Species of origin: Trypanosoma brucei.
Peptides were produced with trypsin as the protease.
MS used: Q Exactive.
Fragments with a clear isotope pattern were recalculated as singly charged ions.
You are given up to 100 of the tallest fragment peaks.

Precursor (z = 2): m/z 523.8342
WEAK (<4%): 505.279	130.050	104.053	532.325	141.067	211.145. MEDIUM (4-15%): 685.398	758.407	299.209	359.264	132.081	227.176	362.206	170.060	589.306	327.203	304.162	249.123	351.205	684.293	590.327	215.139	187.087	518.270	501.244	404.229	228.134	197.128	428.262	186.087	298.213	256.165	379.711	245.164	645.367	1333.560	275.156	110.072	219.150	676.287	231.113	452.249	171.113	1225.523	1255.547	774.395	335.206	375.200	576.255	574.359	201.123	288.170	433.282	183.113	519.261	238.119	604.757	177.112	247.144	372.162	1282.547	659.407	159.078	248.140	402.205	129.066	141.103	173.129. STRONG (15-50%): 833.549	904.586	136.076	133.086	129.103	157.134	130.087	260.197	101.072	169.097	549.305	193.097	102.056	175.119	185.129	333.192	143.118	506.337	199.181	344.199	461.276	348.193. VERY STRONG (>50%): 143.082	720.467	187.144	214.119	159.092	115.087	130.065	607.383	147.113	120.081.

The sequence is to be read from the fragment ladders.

Charge 2+ and m/z 523.8342 put the neutral mass of the precursor at 1045.654 Da.

The y ladder begins at 19.018 (water plus a proton) and is read from the C-terminus:
y1 147.113: +128.095 = K
y2 260.197: +113.084 = L/I
y3 359.264: +99.067 = V
y4 506.337: +147.073 = F
y5 607.383: +101.046 = T
y6 720.467: +113.084 = L/I
y7 833.549: +113.082 = L/I
y8 904.586: +71.037 = A
Last y -> MH+ (whole peptide): 142.08 = tentatively A + A

Reading the b ions from the N-terminus, with a proton (1.007) as the start:
b2 143.082: +142.075 = tentatively A + A
b3 214.119: +71.037 = A
b4 327.203: +113.084 = L/I

What the steps support is (142.075 Da)ALLTFVLK; they leave the rest open. Mass does not tell L from I, so L stands for either.

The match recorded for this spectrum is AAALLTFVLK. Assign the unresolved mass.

- AA: calculated 142.074, observed 142.075
Its calculated mass is 1045.654 Da, and the precursor gives 1045.654.

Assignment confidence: 0.99
Peaks accounted for:
- 115.087: a2
- 120.081: imm. F
- 129.103: y1-H2O
- 130.087: y1-NH3
- 143.082: b2
- 147.113: y1
- 214.119: b3
- 256.165: internal AAL
- 260.197: y2
- 298.213: internal ALL
- 299.209: a4
- 327.203: b4
- 344.199: internal LTF-H2O
- 348.193: internal TFV
- 359.264: y3
- 362.206: internal LTF
- 461.276: internal LTFV
- 506.337: y4
- 607.383: y5
- 720.467: y6
- 833.549: y7
- 904.586: y8